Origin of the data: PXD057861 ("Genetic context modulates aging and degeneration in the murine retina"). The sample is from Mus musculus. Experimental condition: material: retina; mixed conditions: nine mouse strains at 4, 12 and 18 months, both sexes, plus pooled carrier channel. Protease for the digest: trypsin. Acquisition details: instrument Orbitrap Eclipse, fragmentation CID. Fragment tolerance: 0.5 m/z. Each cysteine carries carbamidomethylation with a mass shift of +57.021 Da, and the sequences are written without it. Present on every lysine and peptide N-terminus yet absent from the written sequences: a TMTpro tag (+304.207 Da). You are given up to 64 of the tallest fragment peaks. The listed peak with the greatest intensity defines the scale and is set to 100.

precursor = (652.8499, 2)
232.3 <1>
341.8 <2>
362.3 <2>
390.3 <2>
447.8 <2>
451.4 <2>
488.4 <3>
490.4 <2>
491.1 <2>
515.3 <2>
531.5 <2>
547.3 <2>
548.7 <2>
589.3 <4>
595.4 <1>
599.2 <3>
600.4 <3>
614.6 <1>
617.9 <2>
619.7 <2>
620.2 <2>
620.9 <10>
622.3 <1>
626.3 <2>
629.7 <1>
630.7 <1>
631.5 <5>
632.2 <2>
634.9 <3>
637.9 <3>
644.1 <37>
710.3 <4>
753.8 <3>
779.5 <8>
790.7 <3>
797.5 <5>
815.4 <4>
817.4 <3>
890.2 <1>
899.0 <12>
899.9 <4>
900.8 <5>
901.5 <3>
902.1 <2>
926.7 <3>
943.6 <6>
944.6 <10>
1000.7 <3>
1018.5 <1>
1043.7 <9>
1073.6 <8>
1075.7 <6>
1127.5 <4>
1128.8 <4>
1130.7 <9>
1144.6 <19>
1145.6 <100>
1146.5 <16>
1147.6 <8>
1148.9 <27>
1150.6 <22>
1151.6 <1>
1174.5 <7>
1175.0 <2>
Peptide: GQGYSFVSR, confident
Modifications: only the fixed ones
Intensity explained: 21%
Cleavages seen: 6 of 8
Protein match: MAGUK p55 subfamily member 2 (Mpp2, Q9WV34)
Residues: 396-404
Species: Mus musculus
Precursor neutral mass: 1303.685 Da
Annotated peaks:
644.1	parent-H2O²⁺
944.6	b(6)
1130.7	b(8)
1043.7	b(7)
779.5	b(5)-H2O
943.6	y(8)
710.3	b(4)
815.4	y(7)